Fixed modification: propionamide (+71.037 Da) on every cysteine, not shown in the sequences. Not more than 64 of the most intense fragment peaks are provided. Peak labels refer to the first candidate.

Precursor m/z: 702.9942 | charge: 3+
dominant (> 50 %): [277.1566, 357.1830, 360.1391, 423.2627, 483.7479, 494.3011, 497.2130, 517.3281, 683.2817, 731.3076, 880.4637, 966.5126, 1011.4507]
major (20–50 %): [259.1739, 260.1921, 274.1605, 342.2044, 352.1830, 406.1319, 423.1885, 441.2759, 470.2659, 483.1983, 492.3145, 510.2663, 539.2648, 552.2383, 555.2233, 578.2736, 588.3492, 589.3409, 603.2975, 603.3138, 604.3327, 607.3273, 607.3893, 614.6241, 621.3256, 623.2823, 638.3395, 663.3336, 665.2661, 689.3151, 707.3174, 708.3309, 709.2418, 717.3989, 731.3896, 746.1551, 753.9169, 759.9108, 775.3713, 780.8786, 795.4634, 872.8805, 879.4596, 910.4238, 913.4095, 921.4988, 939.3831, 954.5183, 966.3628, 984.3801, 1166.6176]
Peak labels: 423.1885 y(3) +EM[Oxidation]K | 552.2383 y(4) +E | 683.2817 y(5) +M | 984.3801 y(7) +DW | 603.3138 b(5) | 879.4596 b(7) +LY | 665.2661 y(5)-H2O | 966.3628 y(7)-H2O
Proposed sequence: VFQDLLYLMDWMEEM[Oxidation]K (high)
Modifications: oxidation on M15 | Calculated monoisotopic mass: 2105.9512 Da | Precursor mass error: +4.5 ppm | Bonds covered: 6 of 15 | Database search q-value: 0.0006 | Protein match: Spectrin beta chain, non-erythrocytic 2 (SPTBN2, O15020) | Residues: 536-551 | Precursor neutral mass: 2105.961 Da

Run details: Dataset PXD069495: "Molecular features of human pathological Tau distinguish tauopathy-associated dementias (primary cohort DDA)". Taxon: Homo sapiens. Sample details: material: cerebral cortex; clinical group: Alzheimer disease; extract: sarkosyl-insoluble fraction. Enzyme used for proteolysis: trypsin. The instrument used was timsTOF Pro.